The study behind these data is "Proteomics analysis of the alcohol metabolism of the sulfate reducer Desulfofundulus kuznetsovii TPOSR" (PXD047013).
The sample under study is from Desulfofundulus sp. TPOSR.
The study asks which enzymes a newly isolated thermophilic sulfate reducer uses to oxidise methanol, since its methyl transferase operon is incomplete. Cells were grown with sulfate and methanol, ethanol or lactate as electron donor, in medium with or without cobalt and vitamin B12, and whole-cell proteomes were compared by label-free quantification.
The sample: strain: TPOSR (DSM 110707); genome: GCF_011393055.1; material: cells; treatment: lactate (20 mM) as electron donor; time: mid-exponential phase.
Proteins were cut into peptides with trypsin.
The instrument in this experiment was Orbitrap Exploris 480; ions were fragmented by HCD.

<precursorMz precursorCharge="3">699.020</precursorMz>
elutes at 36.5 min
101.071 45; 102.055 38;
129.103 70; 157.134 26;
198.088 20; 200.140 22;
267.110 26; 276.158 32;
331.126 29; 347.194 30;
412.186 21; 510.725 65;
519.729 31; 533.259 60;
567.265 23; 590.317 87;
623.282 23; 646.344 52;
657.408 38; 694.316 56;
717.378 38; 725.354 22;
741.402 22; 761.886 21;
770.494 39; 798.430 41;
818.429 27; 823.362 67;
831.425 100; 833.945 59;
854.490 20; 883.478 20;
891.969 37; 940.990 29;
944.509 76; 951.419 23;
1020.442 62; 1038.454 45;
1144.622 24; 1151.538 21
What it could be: {"EHIENAEQSLLNALGEAKE": "98%"}
Share of listed intensity explained: 63% | Bond coverage: 13 of 18 | Protein: DNA-binding transcriptional regulator, GntR family (SAMN02745219_00758, A0A1M6CUF7) | Observed mass: 2094.038 Da | Residues whose order the peaks leave open: E1-H2, I3-N5, G15-E16, K18-E19
Annotation: y2 (276.158), y3 (347.194), y5 (533.259), y6 (646.344), y7 (717.378), y8 (831.425), y9 (944.509), y11 (1144.622), b2 (267.110), b5 (623.282), b6 (694.316), b7 (823.362), b7²⁺ (412.186), b8 (951.419), b9 (1038.454), b9²⁺ (519.729), b10 (1151.538), b13²⁺ (725.354), b9-H2O (1020.442), b9-H2O²⁺ (510.725), b10-H2O²⁺ (567.265), a1 (102.055), int. AK (200.140), immonium Q (101.071)